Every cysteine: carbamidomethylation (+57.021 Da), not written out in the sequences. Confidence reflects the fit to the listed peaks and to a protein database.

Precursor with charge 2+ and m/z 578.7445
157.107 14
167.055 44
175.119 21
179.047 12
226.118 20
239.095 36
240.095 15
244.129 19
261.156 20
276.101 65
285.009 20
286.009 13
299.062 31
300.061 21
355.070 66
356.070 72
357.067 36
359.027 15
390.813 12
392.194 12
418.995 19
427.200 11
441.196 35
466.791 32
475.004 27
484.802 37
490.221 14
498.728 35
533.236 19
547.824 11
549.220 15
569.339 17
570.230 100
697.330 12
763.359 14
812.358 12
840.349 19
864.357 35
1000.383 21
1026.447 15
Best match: RCFCTRPC
Probability: 0.98
Modifications: only the fixed ones; Theoretical neutral mass: 1155.4736 Da; Error: +0.7 ppm; Share of listed intensity explained: 27%; Observed mass: 1155.474 Da
Marked peaks:
- 179.047: y1
- 276.101: y2
- 840.349: y6
- 1000.383: y7
- 441.196: b6(2+)
- 864.357: b6-NH3
- 570.230: parent-NH3(2+)
Further peaks fit a co-eluting peptide: KDVDAAYMNK, 2+, precursor 577.78. Ions: b2 244.129, y2 261.156, y3 392.194, y6 697.330, b7 763.359, y7 812.358

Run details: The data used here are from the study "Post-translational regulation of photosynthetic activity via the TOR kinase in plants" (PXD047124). Sample from Nicotiana benthamiana. Digestion of the proteins employed trypsin. Measured on Q Exactive (HCD).